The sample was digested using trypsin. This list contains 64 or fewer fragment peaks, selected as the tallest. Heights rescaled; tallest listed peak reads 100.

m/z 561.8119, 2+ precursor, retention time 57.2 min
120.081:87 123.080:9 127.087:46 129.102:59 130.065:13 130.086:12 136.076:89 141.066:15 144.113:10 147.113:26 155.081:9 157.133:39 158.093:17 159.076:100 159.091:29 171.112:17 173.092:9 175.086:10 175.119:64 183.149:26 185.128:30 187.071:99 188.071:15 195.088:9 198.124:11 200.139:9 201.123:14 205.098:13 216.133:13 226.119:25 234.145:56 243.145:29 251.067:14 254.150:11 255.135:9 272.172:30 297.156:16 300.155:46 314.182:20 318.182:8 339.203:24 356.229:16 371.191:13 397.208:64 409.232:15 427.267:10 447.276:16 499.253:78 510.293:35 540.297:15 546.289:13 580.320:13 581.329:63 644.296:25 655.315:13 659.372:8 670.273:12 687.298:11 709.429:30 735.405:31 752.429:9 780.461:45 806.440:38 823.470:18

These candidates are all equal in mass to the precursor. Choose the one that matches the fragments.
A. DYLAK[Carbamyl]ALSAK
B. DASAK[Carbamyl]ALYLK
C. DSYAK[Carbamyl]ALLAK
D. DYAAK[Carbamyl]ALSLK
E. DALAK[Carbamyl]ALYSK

DALAK[Carbamyl]ALYSK, labeled E. b and y ions that find a matching peak: 1 for A, 2 for B, 1 for C, 1 for D and 10 for E.

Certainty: strong, 90%
Matched peaks: 147.113 [y1 +K], 234.145 [y2 +S], 397.208 [y3 +Y], 510.293 [y4 +L], 581.329 [y5 +A], 752.429 [y6 +K[Carbamyl]], 823.470 [y7 +A], 187.071 [b2 +DA], 300.155 [b3 +L], 371.191 [b4 +A], 129.102 [y1-H2O], 130.086 [y1-NH3], 216.133 [y2-H2O], 735.405 [y6-NH3], 806.440 [y7-NH3], 159.076 [a2], 157.133 [internal AL-CO], 185.128 [internal AL], 243.145 [internal AK[Carbamyl]], 314.182 [internal AK[Carbamyl]A], 356.229 [internal LAK[Carbamyl]], 427.267 [internal ALAK[Carbamyl]], 136.076 [Y immonium]